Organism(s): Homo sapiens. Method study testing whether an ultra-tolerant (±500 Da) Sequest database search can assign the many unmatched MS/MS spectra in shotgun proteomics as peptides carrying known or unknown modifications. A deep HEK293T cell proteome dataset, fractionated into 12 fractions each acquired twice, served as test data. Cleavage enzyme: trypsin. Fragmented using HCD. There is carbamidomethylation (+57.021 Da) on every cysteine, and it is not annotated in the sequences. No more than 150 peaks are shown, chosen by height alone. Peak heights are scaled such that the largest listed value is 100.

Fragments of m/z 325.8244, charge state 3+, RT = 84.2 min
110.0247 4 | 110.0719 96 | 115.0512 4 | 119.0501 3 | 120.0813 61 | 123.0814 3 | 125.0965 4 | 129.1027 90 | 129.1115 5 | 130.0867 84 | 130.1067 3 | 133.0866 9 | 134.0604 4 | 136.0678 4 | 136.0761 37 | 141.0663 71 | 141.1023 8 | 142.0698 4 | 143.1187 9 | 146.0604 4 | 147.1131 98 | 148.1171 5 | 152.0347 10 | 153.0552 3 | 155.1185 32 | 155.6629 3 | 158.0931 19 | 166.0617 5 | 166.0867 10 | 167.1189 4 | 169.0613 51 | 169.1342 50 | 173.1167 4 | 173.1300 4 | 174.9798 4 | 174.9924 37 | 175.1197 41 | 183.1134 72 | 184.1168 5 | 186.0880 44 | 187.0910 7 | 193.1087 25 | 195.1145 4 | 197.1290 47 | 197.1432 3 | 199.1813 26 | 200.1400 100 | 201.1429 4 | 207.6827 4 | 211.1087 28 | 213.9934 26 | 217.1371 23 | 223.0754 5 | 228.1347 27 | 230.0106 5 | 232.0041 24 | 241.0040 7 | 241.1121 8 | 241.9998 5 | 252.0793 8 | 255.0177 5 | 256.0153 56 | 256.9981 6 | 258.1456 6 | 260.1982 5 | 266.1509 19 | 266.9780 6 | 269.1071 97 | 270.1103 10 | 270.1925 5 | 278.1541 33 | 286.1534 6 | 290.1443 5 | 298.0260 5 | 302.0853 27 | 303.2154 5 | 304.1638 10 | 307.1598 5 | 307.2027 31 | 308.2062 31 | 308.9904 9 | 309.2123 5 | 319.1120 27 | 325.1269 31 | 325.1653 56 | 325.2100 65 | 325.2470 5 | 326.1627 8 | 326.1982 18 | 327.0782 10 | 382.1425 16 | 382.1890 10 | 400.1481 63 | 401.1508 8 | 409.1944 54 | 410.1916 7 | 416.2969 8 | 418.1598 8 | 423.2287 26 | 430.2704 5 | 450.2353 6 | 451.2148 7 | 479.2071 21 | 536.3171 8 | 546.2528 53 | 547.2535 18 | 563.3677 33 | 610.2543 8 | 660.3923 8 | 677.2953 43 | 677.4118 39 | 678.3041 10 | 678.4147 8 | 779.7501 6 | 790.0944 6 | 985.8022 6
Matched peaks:
y1 147.1131
y2 278.1541
y3 409.1944
y4 546.2528
y5 677.2953
b2 186.0880
y1-H2O 129.1027
y1-NH3 130.0867
b2-NH3 169.0613
a2 158.0931
int LMH 382.1890
int MHM 400.1481
H immonium 110.0719
y1-H2O iso1 130.1067
y1 iso1 148.1171
b2 iso1 187.0910
int MHM iso1 401.1508
y4 iso1 547.2535
y5 iso1 678.3041
What it could be:
1. ANLMHMMK: 0.99
Chemical formula: C40H70N12O10S3 | Monoisotopic mass: 974.4500 Da | Precursor error: +1.4 ppm | Stretches of unproven order: A1-N2